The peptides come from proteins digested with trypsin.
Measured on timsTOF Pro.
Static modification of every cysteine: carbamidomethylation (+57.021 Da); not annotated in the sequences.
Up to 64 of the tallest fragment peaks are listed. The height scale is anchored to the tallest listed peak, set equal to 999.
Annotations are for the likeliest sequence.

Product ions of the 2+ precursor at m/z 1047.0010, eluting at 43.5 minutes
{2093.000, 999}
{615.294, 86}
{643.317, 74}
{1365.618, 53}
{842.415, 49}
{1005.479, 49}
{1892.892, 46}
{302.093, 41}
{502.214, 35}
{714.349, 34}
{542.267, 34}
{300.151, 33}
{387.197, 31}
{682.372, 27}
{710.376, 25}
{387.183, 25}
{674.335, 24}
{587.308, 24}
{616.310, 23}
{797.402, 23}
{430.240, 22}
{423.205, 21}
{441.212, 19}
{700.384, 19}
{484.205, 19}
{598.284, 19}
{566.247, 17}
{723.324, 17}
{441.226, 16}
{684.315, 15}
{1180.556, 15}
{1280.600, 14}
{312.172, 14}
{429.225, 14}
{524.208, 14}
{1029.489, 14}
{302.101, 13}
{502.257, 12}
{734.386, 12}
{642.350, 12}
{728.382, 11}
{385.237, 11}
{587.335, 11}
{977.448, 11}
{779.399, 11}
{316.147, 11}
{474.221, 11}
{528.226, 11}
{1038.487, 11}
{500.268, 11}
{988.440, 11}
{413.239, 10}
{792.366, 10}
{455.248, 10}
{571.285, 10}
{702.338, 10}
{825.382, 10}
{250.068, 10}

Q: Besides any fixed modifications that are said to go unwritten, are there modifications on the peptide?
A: Modifications to report: none.

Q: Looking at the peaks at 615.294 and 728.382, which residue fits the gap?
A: It works out to 113.088, which fits leucine or isoleucine (L/I) (residue mass 113.084).

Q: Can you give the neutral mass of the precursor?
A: 2091.987 Da = 2 × (m/z − 1.00728).

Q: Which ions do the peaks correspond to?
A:
* 312.172 = y2
* 441.226 = y3
* 542.267 = y4
* 643.317 = y5
* 714.349 = y6
* 842.415 = y7
* 1005.479 = y8
* 1365.618 = y11
* 1892.892 = y16
* 316.147 = b3
* 387.183 = b4
* 502.214 = b5
* 615.294 = b6
* 728.382 = b7
* 423.205 = y3-H2O
* 825.382 = y7-NH3
* 988.440 = y8-NH3
* 484.205 = b5-H2O
* 710.376 = b7-H2O
* 797.402 = b8-H2O
* 474.221 = a5
* 700.384 = a7
* 1038.487 = parent-NH3²⁺
* 2093.000 = parent
* 413.239 = internal ADLI

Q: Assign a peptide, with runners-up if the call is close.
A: LSDADLISCLYQATTEHR [0.99]

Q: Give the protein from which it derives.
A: DUF2336 domain-containing protein (CCNA_00997, A0A0H3C584), residues 104 to 121.